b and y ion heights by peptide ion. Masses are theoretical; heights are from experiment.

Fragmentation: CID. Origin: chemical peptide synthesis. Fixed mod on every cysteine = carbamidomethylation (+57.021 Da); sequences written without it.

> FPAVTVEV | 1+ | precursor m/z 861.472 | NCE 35
245.128 15 b2
247.129 10 y2
316.166 109 b3
346.197 17 y3
415.234 346 b4
447.245 52 y4
516.282 304 b5
546.313 84 y5
615.350 993 b6
617.350 18 y6
714.403 54 y7
744.393 999 b7

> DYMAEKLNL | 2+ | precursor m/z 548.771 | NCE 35
244.166 16 y4^2
246.145 83 y2
279.098 318 b2
344.205 24 y6^2
359.229 64 y3
409.726 439 y7^2
410.138 439 b3
426.202 83 b7^2
481.175 153 b4
483.223 999 b8^2
487.324 166 y4
491.257 288 y8^2
610.218 153 b5
616.366 309 y5
687.404 699 y6
738.313 121 b6
818.444 571 y7
851.397 241 b7
965.440 306 b8
981.507 2 y8

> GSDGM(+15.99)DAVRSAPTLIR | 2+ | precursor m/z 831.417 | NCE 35
260.088 2 b3
288.203 6 y2
317.109 1 b4
401.287 29 y3
453.193 1 b9^2
457.283 21 y8^2
464.145 2 b5
502.335 21 y4
506.817 14 y9^2
532.227 7 b11^2
542.335 796 y10^2
579.172 14 b6
599.388 153 y5
599.849 153 y11^2
631.278 20 b13^2
650.209 29 b7
673.366 22 y12^2
687.820 9 b14^2
701.877 999 y13^2
744.362 34 b15^2
749.277 27 b8
757.457 139 y7
759.391 90 y14^2
802.907 117 y15^2
905.378 38 b9
913.558 7 y8
992.410 19 b10
1012.626 7 y9
1063.447 73 b11
1083.663 12 y10
1160.500 14 b12
1198.690 4 y11
1261.548 38 b13
1345.726 2 y12
1374.632 18 b14
1402.747 2 y13
1487.716 121 b15

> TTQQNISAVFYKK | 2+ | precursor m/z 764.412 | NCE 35
275.208 62 y2
331.161 52 b3
378.226 2 y6^2
438.271 140 y3
459.220 47 b4
478.284 7 y8^2
535.306 37 y9^2
573.263 94 b5
585.340 570 y4
599.335 68 y10^2
663.364 484 y11^2
684.408 213 y5
686.347 168 b6
691.359 77 b12^2
713.888 175 y12^2
755.445 793 y6
773.379 22 b7
842.477 999 y7
844.416 72 b8
943.484 169 b9
955.561 336 y8
1069.604 530 y9
1090.553 76 b10
1197.663 436 y10
1253.616 80 b11
1325.721 91 y11
1381.711 38 b12
1426.769 1 y12

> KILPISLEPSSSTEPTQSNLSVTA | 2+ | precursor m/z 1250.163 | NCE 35
355.270 24 b3
377.203 3 y4
452.323 13 b4
490.287 17 y5
565.407 113 b5
604.330 13 y6
652.439 29 b6
677.385 2 b13^2
691.362 26 y7
765.523 178 b7
790.432 2 b15^2
819.421 21 y8
894.566 979 b8
904.986 18 b17^2
920.468 20 y9
948.502 28 b18^2
991.619 35 b9
1005.523 68 b19^2
1017.521 738 y10
1062.065 520 b20^2
1078.651 104 b10
1105.581 204 b21^2
1146.564 664 y11
1155.115 599 b22^2
1165.683 142 b11
1205.639 457 b23^2
1252.715 5 b12
1334.643 54 y13
1353.762 150 b13
1421.675 50 y14
1482.805 999 b14
1508.708 23 y15
1579.858 13 b15
1605.760 691 y16
1680.905 52 b16
1734.803 108 y17
1808.964 124 b17
1847.887 17 y18
1895.996 50 b18
1934.919 89 y19

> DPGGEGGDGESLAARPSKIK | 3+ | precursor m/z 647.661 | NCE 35
213.087 57 b2
238.166 2 y4^2
260.197 11 y2
270.108 69 b3
327.130 95 b4
364.742 4 y6^2
388.292 3 y3
400.261 11 y7^2
435.780 34 y8^2
456.173 337 b5
475.324 5 y4
492.322 12 y9^2
513.194 86 b6
535.838 109 y10^2
570.215 41 b7
572.377 40 y5
600.359 24 y11^2
628.870 362 y12^2
685.242 72 b8
685.303 72 b15^2
686.383 92 y13^2
714.894 198 y14^2
728.478 11 y6
742.264 11 b9
743.405 809 y15^2
777.345 6 b17^2
799.515 212 y7
807.926 551 y16^2
836.437 742 y17^2
841.392 81 b18^2
864.947 999 y18^2
870.552 34 y8
871.306 39 b10
897.935 126 b19^2
913.474 15 y19^2
958.338 8 b11
983.636 6 y9
1070.668 9 y10
1071.422 13 b12
1142.460 5 b13
1199.711 1 y11
1213.497 3 b14
1256.732 6 y12
1369.598 4 b15
1371.759 1 y13
1553.683 1 b17